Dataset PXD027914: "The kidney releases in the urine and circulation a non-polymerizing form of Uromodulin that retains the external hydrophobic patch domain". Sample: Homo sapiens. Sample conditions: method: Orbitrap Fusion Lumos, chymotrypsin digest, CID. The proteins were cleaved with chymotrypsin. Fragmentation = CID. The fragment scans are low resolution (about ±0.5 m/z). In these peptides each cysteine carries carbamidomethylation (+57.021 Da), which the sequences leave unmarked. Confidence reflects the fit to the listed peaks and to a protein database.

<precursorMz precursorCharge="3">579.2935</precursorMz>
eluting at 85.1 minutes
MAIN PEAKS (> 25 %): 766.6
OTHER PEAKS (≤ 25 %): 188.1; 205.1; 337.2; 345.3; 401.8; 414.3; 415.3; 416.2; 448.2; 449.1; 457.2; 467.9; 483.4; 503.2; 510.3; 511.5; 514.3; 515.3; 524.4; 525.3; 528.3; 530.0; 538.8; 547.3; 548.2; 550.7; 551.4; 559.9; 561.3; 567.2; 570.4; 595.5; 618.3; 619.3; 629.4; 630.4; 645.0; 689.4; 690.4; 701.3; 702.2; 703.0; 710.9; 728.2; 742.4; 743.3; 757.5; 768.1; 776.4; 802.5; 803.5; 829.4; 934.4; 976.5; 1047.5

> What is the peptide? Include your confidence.
  LRSSDPDYLAAVDKW, 0.99

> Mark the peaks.
205.1 y1; 448.2 y3; 449.1 y3 iso1; 467.9 b8^2; 515.3 b9-H2O^2; 524.4 b9^2; 547.3 y4; 548.2 y4 iso1; 559.9 b10^2; 595.5 b11^2; 618.3 y5; 619.3 y5 iso1; 645.0 b12^2; 689.4 y6; 702.2 b13^2; 766.6 b14^2; 802.5 y7; 934.4 b8; 1047.5 b9

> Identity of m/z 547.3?
The annotation at m/z 547.3 is y4, which stands for the last 4 residues (VDKW), charge 1+.

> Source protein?
Beta-galactosidase (GLB1, P16278), residues 147 to 161.

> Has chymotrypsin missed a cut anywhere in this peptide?
The count is 3, after L1, Y8 and L9.

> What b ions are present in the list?
b8, b9, b10, b11, b12, b13 and b14.